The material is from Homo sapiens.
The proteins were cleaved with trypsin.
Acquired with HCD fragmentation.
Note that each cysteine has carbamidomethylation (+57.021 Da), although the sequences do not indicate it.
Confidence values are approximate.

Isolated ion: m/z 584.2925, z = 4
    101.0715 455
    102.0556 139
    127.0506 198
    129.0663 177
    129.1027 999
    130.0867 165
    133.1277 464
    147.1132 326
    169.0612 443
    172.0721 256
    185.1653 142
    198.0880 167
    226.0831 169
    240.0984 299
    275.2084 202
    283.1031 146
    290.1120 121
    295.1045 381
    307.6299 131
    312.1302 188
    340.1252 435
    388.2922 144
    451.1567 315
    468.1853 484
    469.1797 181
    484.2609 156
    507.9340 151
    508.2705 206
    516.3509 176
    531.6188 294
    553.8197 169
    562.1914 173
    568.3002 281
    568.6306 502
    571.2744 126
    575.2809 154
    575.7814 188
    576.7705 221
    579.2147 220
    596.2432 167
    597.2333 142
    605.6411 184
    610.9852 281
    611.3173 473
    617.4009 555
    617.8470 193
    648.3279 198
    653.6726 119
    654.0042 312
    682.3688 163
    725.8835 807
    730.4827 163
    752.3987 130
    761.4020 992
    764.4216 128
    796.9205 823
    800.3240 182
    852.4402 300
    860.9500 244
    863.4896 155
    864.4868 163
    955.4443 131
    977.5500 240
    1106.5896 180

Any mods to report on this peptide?
No modification to report.

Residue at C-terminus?
Lysine [K].

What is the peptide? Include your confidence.
EGGNQQQAASEKESCITQLKK (secure, 99%)

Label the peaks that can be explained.
101.07  immonium Q
102.06  a1+
129.10  y1-H2O+
130.09  y1-NH3+
147.11  y1+
169.06  b2-H2O+
172.07  internal GN
226.08  b3-H2O+
275.21  y2+
340.13  b4-H2O+
388.29  y3+
468.19  b5-H2O+
484.26  y12+++
507.93  y13+++
508.27  y13+++ isotope
516.35  y4+
531.62  y14+++
596.24  b6-H2O+
597.23  b6-NH3+
617.40  y5+
617.85  y10++
682.37  y11++
725.88  y12++
730.48  y6+
752.40  y13-H2O++
761.40  y13++
796.92  y14++
852.44  y15-NH3++
860.95  y15++
977.55  y8+
1106.59  y9+